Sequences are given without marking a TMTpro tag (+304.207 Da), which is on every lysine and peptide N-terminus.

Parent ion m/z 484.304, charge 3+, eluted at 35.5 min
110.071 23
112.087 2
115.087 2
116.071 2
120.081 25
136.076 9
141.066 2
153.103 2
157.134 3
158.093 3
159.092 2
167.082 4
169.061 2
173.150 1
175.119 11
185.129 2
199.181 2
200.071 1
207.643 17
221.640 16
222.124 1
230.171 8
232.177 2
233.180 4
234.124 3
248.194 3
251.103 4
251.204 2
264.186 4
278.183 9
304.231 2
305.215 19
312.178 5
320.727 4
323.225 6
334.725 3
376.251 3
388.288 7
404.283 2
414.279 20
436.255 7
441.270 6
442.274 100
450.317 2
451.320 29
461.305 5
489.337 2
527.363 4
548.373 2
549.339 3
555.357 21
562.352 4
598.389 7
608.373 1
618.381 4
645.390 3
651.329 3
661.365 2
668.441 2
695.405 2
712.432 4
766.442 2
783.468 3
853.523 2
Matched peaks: y1 +K = 451.320, y2 +F = 598.389, y3 +N = 712.432, y4 +A = 783.468, b1 +H = 442.274, b1^2 = 221.640, b2 +I = 555.357, b2^2 = 278.183, b3 +L = 668.441, b3^2 = 334.725, b5 +AN = 853.523, y3-NH3 = 695.405, y4-NH3 = 766.442, a1 = 414.279, a2 = 527.363, LA-CO internal = 157.134, LA internal = 185.129, imm H = 110.071, imm F = 120.081, tag ion = 305.215
ID: HILANFK (confidence 99%)
Mods: only the fixed ones
Elemental formula: C56[13C]14H113N13[15N]4O15
Bonds covered: 6 of 6
Measured neutral mass: 1449.890 Da

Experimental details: The biological source of the sample is Homo sapiens. Experimental condition: strain: LNCaP; material: nuclear lysate. Enzyme used for proteolysis: trypsin. The fragmentation method was HCD, and the measurements were made on Orbitrap Exploris 480.